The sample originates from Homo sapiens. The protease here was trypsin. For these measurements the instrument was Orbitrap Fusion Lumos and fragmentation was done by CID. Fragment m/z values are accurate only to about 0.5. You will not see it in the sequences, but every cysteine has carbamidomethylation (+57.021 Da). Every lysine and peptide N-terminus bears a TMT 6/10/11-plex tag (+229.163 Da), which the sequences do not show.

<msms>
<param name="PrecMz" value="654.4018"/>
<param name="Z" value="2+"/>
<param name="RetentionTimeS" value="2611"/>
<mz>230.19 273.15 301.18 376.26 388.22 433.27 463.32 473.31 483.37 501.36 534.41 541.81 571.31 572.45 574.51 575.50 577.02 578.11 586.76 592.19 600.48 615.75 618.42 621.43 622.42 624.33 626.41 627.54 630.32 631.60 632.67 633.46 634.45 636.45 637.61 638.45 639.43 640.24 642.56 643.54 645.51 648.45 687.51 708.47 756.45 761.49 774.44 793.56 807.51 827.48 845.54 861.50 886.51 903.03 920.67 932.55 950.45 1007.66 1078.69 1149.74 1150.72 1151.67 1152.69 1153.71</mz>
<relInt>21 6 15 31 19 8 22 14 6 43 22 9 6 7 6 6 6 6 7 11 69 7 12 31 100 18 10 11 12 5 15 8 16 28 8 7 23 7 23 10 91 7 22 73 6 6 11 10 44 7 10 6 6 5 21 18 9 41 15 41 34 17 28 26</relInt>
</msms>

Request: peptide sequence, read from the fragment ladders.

Since the precursor at m/z 654.4018 has charge 2+, its neutral mass is 1306.789 Da.

y series from the C-terminal end, starting value H2O + H+ (19.018):
y1 376.26: +357.24 = K(+229.16)
y2 463.32: +87.06 = S
y3 534.41: +71.09 = A
y4 621.43: +87.02 = S
y5 708.47: +87.04 = S
y6 807.51: +99.04 = V
y7 920.67: +113.16 = L/I
y8 1007.66: +86.99 = S
Step from the last y ion to MH+: 300.14 = A with the terminal +229.16

In the b series, reading runs from the N-terminus and begins at a proton (1.007):
b1 301.18: +300.17 = A with the terminal +229.16
b2 388.22: +87.04 = S
b3 501.36: +113.14 = L/I
b4 600.48: +99.12 = V
b5 687.51: +87.03 = S
b6 774.44: +86.93 = S
b7 845.54: +71.10 = A
b8 932.55: +87.01 = S
Remaining mass between the last b ion and MH+ - H2O: 357.24 = K(+229.16)

The matching sequence is ASLVSSASK, which has a calculated mass of 1306.786 Da. Caveat: nothing in these steps tells L from I.

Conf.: secure
Ion assignments: [(273.15, "a1"), (301.18, "b1"), (376.26, "y1"), (388.22, "b2"), (463.32, "y2"), (473.31, "a3"), (483.37, "b3-18"), (501.36, "b3"), (534.41, "y3"), (572.45, "a4"), (600.48, "b4"), (621.43, "y4"), (645.51, "prec-18^2"), (687.51, "b5"), (708.47, "y5"), (756.45, "b6-18"), (774.44, "b6"), (807.51, "y6"), (827.48, "b7-18"), (845.54, "b7"), (920.67, "y7"), (932.55, "b8"), (1007.66, "y8")]